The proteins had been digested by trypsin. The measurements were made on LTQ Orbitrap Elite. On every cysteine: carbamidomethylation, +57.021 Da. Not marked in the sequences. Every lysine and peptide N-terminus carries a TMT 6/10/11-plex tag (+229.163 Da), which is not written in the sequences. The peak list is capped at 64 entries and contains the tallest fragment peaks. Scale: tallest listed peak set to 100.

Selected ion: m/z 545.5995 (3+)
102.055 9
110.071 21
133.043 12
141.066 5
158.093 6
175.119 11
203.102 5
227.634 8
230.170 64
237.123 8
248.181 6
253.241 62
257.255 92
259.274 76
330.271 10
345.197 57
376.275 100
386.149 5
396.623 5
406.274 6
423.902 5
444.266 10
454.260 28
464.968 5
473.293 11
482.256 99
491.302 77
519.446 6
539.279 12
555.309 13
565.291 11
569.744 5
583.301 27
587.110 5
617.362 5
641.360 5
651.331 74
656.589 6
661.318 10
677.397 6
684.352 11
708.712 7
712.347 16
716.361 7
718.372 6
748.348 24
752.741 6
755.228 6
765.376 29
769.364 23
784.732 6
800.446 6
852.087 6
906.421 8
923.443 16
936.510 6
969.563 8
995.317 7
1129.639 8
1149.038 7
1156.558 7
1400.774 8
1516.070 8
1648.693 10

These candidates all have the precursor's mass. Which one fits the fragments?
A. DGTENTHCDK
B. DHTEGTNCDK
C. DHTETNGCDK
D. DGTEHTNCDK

B
Matched b and y ions by option: 4 for A, 10 for B, 8 for C and 6 for D.

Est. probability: 0.99
Peaks accounted for: imm(E) at 102.06, imm(H) at 110.07, imm(C(cam)) at 133.04, tag ion at 230.17, b1 at 345.20, y1 at 376.28, a2 at 454.26, y2-H2O at 473.29, b2 at 482.26, y2 at 491.30, a3 at 555.31, b3-H2O at 565.29, b3 at 583.30, y3 at 651.33, a4 at 684.35, b4 at 712.35, y4-NH3 at 748.35, y4 at 765.38, b5 at 769.36, y6-NH3 at 906.42, y6 at 923.44